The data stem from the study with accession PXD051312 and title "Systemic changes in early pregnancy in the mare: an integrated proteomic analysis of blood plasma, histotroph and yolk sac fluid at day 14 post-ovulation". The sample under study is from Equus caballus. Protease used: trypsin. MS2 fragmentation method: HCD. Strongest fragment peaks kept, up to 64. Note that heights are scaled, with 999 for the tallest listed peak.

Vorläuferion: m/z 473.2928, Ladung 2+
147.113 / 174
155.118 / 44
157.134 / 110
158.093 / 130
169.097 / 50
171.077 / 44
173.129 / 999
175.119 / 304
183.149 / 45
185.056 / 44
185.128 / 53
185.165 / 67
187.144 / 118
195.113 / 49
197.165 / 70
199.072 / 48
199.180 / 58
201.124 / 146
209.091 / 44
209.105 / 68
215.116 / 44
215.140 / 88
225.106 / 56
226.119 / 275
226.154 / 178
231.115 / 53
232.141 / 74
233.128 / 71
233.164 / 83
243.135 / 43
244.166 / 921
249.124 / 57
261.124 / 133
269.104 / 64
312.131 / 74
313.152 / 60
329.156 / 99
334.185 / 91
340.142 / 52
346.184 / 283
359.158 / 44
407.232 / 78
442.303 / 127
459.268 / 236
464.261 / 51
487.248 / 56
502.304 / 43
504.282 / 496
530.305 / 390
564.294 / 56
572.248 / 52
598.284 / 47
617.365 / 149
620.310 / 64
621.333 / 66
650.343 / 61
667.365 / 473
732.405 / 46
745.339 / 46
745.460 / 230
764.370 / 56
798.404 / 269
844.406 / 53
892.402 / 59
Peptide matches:
- TVKIPYPK, probability 0.99
Modifications: none
Theoretical neutral mass: 944.5695 Da
Cleavages seen: 6 of 7
Protein: Dipeptidyl peptidase 4 (DPP4, A0A3Q2I3I7)
Species: Equus caballus
Measured neutral mass: 944.571 Da
Stretches of unproven order: T1-V2
Fragment ions: 147.113 y1; 244.166 y2; 407.232 y3; 504.282 y4; 617.365 y5; 745.460 y6; 201.124 b2; 442.303 b4; 226.154 y2-18; 173.129 a2; 502.304 int(KIPY)